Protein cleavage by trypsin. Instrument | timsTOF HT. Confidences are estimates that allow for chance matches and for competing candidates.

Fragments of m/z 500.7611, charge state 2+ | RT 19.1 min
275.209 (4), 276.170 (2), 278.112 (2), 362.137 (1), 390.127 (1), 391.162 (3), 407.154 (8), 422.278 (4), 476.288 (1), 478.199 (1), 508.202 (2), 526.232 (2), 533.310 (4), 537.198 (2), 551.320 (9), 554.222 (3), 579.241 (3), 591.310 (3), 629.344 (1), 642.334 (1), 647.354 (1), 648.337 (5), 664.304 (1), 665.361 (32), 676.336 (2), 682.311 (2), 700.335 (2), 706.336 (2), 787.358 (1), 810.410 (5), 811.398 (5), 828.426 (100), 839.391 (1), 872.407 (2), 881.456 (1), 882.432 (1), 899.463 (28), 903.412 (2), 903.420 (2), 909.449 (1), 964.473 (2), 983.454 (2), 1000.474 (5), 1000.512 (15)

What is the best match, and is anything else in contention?
TAYNEFKK, 99%

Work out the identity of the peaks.
| m/z | ion |
|---|---|
| 275.209 | y2 +KK |
| 422.278 | y3 +F |
| 551.320 | y4 +E |
| 665.361 | y5 +N |
| 828.426 | y6 +Y |
| 899.463 | y7 +A |
| 579.241 | b5 |
| 533.310 | y4-H2O |
| 647.354 | y5-H2O |
| 648.337 | y5-NH3 |
| 810.410 | y6-H2O |
| 811.398 | y6-NH3 |
| 881.456 | y7-H2O |
| 882.432 | y7-NH3 |
| 1000.512 | precursor |
| 276.170 | internal-FK |
| 278.112 | internal-YN |
| 391.162 | internal-NEF |
| 407.154 | internal-YNE |
| 554.222 | internal-YNEF |